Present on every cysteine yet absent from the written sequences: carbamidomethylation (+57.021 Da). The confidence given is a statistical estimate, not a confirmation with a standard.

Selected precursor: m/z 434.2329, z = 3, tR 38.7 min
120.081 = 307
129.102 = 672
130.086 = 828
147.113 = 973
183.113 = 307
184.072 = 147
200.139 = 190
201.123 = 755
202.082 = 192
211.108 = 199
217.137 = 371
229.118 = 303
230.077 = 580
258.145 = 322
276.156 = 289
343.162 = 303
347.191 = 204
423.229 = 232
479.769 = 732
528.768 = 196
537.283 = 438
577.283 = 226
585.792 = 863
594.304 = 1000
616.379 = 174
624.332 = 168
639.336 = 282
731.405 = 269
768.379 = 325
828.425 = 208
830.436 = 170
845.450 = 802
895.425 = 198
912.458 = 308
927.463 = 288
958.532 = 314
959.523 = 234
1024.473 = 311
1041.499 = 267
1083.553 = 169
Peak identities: 129.102: y1-H2O; 130.086: y1-NH3; 147.113: y1; 200.139: a2; 201.123: int. DL-CO; 202.082: int. ND-CO; 211.108: b2-NH3; 229.118: int. DL; 230.077: int. ND; 258.145: y2-H2O; 276.156: y2; 343.162: b3; 347.191: y3; 423.229: y7 2+; 479.769: y8 2+; 528.768: y9-NH3 2+; 537.283: y9 2+; 585.792: y10-NH3 2+; 594.304: y10 2+; 616.379: y5; 731.405: y6; 828.425: y7-NH3; 845.450: y7; 958.532: y8
Sequences that fit: {"INDLNDRLAEK": 0.99}
Chemical formula: C54H93N17O20; Precursor mass error: -1.1 ppm; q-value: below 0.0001; Source protein: Uncharacterized protein LOC113504913 (LOC113504913, A0A7E5WSE6); Taxon: Trichoplusia ni; Residues the ladder does not order: R7-L8

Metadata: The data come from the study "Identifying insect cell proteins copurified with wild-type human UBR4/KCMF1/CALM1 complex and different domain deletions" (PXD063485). This sample is of Trichoplusia ni origin. Recorded for this sample: strain: High Five cells; material: purified recombinant human UBR4/KCMF1/CALM1 complex with copurified insect proteins; extract: HisTrap affinity and size-exclusion purification. Digestion was done with trypsin. Spectra were acquired by HCD fragmentation; the instrument was Orbitrap Exploris 480.